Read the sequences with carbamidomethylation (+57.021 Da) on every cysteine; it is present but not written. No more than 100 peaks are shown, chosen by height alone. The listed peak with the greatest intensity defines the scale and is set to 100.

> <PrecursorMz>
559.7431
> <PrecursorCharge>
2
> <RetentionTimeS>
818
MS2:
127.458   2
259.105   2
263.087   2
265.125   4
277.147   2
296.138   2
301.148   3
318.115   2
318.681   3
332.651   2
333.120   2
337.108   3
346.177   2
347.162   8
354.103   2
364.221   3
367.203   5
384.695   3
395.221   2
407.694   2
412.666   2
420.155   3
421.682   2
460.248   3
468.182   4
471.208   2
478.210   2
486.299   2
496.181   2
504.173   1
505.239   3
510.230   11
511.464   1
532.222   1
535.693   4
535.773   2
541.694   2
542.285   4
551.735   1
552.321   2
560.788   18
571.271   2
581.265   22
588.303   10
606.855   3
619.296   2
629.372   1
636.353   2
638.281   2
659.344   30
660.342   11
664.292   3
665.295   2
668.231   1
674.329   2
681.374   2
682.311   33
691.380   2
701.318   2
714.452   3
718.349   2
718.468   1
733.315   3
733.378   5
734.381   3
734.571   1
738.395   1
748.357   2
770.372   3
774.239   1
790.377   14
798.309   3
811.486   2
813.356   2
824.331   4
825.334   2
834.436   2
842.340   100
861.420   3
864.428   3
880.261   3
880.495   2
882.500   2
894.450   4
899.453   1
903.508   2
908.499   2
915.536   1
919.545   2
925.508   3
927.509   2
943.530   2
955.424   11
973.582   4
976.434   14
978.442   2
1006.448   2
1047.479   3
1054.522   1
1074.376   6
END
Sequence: YLCTAYGDR
Probability: 0.99
Modified residues: only the fixed ones; Molecular formula: C48H71N13O16S; Calculated monoisotopic mass: 1117.4862 Da; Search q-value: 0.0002; Order taken from the database: G7-R9
Annotation:
  332.651 y6-H2O 2+
  333.120 int CTA
  347.162 y3
  412.666 y7-H2O 2+
  421.682 y7 2+
  478.210 y8 2+
  496.181 int CTAY
  510.230 y4
  581.265 y5
  664.292 y6-H2O
  665.295 y6-H2O isotope
  682.311 y6
  824.331 y7-H2O
  825.334 y7-H2O isotope
  842.340 y7
  955.424 y8

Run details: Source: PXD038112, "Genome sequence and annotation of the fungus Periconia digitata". The sample is from Periconia digitata. Recorded for this sample: strain: Y3 (CNCM I-4278); material: mycelium. The protein sample was treated with trypsin for digestion. The experiment used timsTOF Pro as its mass spectrometer.